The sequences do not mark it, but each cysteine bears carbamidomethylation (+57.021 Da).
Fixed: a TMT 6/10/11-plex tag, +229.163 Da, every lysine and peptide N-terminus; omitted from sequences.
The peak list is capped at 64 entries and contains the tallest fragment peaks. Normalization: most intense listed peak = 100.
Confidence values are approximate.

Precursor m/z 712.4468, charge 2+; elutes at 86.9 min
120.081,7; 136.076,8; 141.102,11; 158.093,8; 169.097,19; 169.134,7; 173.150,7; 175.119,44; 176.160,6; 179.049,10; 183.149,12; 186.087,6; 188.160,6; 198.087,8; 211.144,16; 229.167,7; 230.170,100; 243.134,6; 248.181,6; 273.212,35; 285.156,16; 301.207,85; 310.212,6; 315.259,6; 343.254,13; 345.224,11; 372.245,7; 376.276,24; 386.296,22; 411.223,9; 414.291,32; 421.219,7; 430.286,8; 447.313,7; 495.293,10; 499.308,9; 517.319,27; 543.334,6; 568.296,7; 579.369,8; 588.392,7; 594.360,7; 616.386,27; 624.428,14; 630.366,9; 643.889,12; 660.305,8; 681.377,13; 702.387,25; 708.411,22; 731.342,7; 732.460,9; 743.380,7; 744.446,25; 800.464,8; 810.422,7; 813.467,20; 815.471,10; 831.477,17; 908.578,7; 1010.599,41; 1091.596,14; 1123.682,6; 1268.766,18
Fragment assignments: y1-17 at 158.093 | y1 at 175.119 | cleaved tag at 230.170 | a1 at 273.212 | internal VGQ at 285.156 | b1 at 301.207 | internal PIV at 310.212 | a2 at 386.296 | b2 at 414.291 | internal PIVGQ at 495.293 | internal PIVGQV at 594.360 | b4 at 624.428 | y7 at 800.464 | b7 at 908.578 | y9 at 1010.599 | y10 at 1123.682
Best hit: AIPIVGQVLER (confidence 99%)
Precursor mass error: +2.0 ppm
Protein's organism: Mus musculus
Observed mass: 1422.879 Da
Further peaks fit a co-eluting peptide: ISSVQSIVPALEIANAHR, charge 3, m/z 712.08; its peaks: b2 at 430.286 | b3 at 517.319 | y5 at 568.296 | b4 at 616.386 | y6 at 681.377 | b5 at 744.446 | y7 at 810.422 | b6 at 831.477 | y10 at 1091.596

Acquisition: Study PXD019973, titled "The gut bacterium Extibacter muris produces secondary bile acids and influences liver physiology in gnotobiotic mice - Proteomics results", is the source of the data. The origin of the sample is Mus musculus. Sample details: material: liver. The protease here was trypsin. Instrument | Q Exactive HF.